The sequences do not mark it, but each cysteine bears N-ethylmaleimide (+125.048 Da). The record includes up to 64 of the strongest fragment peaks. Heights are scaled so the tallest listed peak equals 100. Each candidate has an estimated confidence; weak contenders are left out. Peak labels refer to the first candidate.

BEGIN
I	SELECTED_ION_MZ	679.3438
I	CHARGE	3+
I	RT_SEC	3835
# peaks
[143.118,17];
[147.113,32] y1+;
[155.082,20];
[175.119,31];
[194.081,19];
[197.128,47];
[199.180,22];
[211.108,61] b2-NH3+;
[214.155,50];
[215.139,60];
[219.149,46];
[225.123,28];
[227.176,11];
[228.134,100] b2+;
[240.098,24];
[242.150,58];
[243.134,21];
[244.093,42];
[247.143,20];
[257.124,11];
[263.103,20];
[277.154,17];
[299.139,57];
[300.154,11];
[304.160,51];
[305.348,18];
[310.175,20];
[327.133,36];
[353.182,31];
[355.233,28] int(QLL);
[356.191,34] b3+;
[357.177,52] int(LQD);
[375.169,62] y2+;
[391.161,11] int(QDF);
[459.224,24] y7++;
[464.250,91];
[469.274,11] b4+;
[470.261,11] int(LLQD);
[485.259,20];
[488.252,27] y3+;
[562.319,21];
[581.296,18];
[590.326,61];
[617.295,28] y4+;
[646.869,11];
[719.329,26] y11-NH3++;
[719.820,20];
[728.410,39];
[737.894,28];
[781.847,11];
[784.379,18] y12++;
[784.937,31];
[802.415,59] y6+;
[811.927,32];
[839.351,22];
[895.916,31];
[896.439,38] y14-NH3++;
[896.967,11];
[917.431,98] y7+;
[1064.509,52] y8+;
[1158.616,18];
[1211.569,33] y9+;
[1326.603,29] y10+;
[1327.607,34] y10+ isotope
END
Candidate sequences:
#1 VQQLLQDFFN[+0.9840]GKELCK (high)
Formula: C92H142N22O28S; Precursor error: +0.5 ppm; Explained intensity: 41%; Cleavages seen: 12 of 15; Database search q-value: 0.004; Precursor neutral mass: 2035.010 Da; Order taken from the database: V1-Q2, L5-Q6, G11-K12

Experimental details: Recorded for this sample: organism: Mesotaenium endlicherianum; medium: Woods Hole medium; time: 23 days growth; setting: 22 °C, 70-80 µmol photons m-2 s-1. Peptides were generated by digestion with trypsin. Fragmentation by HCD; spectra measured on Q Exactive HF.